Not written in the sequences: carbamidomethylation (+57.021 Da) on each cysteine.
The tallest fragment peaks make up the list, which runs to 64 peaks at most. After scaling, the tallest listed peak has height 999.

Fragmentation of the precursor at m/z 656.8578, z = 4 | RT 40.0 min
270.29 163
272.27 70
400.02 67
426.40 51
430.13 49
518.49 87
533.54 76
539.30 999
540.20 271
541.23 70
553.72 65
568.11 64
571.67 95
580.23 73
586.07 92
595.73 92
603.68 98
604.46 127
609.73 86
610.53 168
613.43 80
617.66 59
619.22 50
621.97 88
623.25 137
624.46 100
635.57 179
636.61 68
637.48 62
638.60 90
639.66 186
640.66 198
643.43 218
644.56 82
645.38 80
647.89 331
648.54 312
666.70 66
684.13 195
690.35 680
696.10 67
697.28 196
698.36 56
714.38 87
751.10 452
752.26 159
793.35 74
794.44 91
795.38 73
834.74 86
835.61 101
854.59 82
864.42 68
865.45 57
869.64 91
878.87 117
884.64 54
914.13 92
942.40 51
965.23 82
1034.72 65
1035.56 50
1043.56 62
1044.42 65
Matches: {"TEKPM(ox)KVVDNTLQPASATSAPAVPR": "99%"}
Chemical formula: C112H190N32O38S | Monoisotopic mass: 2623.3640 Da | Precursor mass error: +14.5 ppm | Share of listed intensity explained: 35% | Backbone bonds with an ion: 8 of 24 | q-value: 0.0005 | Neutral mass: 2623.402 Da
Fragment annotation:
y5+	539.30
b13++	751.10
y5+ iso1	540.20
y7+	697.28
y6+	610.53
y5++	270.29
b16++	878.87
b17++	914.13
y9+	869.64
b6-NH3+	714.38
y2+	272.27
y8++	400.02
b9+	1044.42
b20++	1043.56
y7+ iso1	698.36

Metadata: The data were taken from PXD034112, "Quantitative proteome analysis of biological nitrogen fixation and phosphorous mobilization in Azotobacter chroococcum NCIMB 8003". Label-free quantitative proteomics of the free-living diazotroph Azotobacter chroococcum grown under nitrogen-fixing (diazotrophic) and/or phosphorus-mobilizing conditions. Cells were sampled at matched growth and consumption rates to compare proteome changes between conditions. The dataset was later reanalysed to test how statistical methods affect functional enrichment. Conditions of this sample: organism: Azotobacter chroococcum; strain: NCIMB 8003; material: cells. Protease for the digest: trypsin. Mass spectrometer Orbitrap Fusion, fragmentation CID. Fragment m/z values are accurate only to about 0.5.